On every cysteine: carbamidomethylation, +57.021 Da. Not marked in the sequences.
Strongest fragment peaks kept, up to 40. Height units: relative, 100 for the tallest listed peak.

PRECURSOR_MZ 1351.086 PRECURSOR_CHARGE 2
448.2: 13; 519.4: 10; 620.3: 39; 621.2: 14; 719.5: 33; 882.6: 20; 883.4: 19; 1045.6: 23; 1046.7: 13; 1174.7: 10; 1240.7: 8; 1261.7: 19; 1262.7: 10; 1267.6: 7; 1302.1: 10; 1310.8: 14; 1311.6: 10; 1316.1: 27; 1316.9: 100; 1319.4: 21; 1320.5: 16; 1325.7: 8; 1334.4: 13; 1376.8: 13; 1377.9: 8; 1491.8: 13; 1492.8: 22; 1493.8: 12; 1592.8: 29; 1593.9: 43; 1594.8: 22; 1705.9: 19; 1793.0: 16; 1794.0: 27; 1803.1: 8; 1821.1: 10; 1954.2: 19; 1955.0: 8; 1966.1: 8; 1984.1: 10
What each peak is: 448.2 y4; 519.4 y5 +A; 620.3 y6 +T; 719.5 y7 +V; 882.6 y8 +Y; 1045.6 y9 +Y; 1174.7 y10 +E; 1261.7 y11 +S; 1376.8 y12 +D; 1491.8 y13 +D; 1592.8 y14 +T; 1705.9 y15 +L; 1793.0 y16 +S; 1325.7 b11; 1966.1 b16-NH3; 621.2 y6 M+1; 1046.7 y9 M+1; 1262.7 y11 M+1; 1377.9 y12 M+1
Likeliest peptide: IM[+15.9949]FINNCSLTDDSEYYVTAGDEK [99%]
Mods: oxidation on M2
Molecular formula: C115H173N27O44S2
Calculated mass: 2700.1571 Da
Explained intensity: 43%
Cleavages seen: 13 of 22
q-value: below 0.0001

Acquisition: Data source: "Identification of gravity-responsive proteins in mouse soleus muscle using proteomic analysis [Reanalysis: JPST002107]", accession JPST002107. The sample was taken from Mus musculus. The sample: strain: C57BL/6J; material: soleus muscle; treatment: hypergravity. Protein cleavage by trypsin. Instrument of acquisition: LTQ Orbitrap Elite. Low-resolution MS/MS; allow 0.5 m/z on fragment masses.